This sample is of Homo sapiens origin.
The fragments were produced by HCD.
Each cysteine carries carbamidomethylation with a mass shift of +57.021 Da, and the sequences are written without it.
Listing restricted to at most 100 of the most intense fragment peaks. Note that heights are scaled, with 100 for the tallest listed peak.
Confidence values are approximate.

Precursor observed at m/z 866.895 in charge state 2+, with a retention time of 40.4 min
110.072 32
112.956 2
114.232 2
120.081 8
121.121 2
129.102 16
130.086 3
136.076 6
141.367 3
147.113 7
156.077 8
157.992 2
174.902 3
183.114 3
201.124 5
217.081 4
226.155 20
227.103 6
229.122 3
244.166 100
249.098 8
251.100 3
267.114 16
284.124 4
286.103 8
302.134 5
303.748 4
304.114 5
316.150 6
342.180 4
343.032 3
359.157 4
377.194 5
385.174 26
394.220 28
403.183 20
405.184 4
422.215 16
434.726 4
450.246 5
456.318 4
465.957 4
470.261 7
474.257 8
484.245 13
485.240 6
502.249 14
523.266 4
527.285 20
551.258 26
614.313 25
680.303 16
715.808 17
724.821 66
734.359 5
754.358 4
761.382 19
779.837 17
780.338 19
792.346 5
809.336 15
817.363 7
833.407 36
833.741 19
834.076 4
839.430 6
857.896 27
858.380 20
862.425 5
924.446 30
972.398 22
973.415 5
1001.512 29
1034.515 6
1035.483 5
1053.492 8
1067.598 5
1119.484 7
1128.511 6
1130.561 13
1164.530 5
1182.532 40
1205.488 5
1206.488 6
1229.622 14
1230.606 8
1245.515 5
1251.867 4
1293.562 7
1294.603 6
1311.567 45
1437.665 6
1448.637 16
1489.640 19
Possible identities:
#1 VGQHEEEYFSGPEPK	very high, 99%
Intensity explained: 65%
Bond coverage: 12 of 14
From protein: Polyunsaturated fatty acid lipoxygenase ALOX15 (ALOX15, P16050)
Location: 606-620
Organism: Homo sapiens
Order taken from the database: G2-Q3, P12-E13
Fragment assignments: 110.072 (immonium H) | 120.081 (immonium F) | 129.102 (a2) | 130.086 (y1-NH3) | 136.076 (immonium Y) | 147.113 (y1) | 226.155 (y2-H2O) | 227.103 (internal PE) | 244.166 (y2) | 284.124 (internal GPE) | 394.220 (a4) | 405.184 (b4-NH3) | 422.215 (b4) | 470.261 (y4) | 523.266 (a5) | 527.285 (y5) | 551.258 (b5) | 614.313 (y6) | 680.303 (b6) | 715.808 (y12-H2O^2) | 724.821 (y12^2) | 761.382 (y7) | 779.837 (y13-H2O^2) | 780.338 (y13-NH3^2) | 809.336 (b7) | 817.363 (y14^2) | 857.896 (precursor-H2O^2) | 858.380 (precursor-NH3^2) | 924.446 (y8) | 972.398 (b8) | 1035.483 (y9-H2O) | 1053.492 (y9) | 1119.484 (b9) | 1164.530 (y10-H2O) | 1182.532 (y10) | 1245.515 (b11-H2O) | 1293.562 (y11-H2O) | 1311.567 (y11) | 1448.637 (y12) | 1489.640 (b13)